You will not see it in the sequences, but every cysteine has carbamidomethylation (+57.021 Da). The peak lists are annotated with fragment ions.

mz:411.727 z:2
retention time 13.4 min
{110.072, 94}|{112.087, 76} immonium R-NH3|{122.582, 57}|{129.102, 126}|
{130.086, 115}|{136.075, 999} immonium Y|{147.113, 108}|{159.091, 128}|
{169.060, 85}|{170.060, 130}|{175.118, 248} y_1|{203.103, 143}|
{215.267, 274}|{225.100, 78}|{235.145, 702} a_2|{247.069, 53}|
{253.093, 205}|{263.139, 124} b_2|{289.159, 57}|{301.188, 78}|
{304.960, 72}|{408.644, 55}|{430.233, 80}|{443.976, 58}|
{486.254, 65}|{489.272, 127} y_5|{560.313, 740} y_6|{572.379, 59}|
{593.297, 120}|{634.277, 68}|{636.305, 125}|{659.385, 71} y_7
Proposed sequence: YVAGGTVR 99%
Mods: none
Molecular formula: C36H59N11O11
Bonds covered: 4 of 7
Precursor neutral mass: 821.439 Da

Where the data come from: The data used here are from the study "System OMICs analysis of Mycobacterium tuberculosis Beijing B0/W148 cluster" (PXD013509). The sample under study is from Mycobacterium tuberculosis. Proteogenomic and multi-omics characterisation of Mycobacterium tuberculosis strain RUS_B0, a representative of the Beijing B0/W148 cluster, compared with reference strain H37Rv. Label-free proteomics of cultured cells was combined with genome and RNA-seq data to find expression differences, correct gene start sites and identify new genes; the H37Rv proteome came from a separate dataset. The sample: material: cells; medium: Middlebrook 7H9 with OADC; extract: whole-cell lysate, in-gel trypsin digest. Enzyme used for proteolysis: trypsin. For these measurements the instrument was Q Exactive.